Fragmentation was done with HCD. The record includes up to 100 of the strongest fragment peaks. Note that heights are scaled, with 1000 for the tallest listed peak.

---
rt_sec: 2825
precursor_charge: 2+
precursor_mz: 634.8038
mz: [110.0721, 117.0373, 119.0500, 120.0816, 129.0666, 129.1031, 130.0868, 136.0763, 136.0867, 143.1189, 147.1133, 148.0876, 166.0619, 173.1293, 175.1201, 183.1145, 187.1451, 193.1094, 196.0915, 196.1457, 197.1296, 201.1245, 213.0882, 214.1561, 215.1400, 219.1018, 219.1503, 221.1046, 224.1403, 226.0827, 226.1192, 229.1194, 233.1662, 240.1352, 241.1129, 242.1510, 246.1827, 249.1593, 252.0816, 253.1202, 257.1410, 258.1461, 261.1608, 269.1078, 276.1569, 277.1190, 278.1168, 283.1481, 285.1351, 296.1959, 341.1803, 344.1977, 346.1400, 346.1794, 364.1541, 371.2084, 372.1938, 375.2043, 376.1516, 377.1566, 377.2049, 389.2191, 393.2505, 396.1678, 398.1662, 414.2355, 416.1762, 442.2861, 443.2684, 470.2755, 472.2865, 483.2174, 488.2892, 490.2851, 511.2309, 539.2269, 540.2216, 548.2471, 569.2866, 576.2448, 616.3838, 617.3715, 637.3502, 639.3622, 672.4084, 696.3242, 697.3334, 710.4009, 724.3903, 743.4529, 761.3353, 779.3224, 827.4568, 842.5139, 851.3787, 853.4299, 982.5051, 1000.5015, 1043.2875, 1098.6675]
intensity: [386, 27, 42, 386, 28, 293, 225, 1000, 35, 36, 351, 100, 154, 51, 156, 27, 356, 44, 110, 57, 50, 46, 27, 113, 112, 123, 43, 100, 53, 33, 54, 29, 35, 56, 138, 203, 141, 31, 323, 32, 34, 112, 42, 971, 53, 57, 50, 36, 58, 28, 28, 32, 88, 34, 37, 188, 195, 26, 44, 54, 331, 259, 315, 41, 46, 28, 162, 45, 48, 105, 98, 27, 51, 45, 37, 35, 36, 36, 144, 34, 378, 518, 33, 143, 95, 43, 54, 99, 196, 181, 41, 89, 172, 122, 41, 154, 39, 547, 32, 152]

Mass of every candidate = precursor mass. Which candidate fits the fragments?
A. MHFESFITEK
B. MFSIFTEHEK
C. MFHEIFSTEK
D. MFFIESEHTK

Answer: A
Match counts for b and y ions: 11 for A, 3 for B, 7 for C and 3 for D.

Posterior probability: 99%
Peak annotations:
mz,ion
147.1133,y1
276.1569,y2
377.2049,y3
490.2851,y4
724.3903,y6
853.4299,y7
1000.5015,y8
569.2866,y9²⁺
269.1078,b2
416.1762,b3
779.3224,b6
129.1031,y1-H2O
130.0868,y1-NH3
258.1461,y2-H2O
398.1662,b3-H2O
241.1129,a2
346.1400,int FES-H2O
364.1541,int FES
110.0721,immonium H
120.0816,immonium F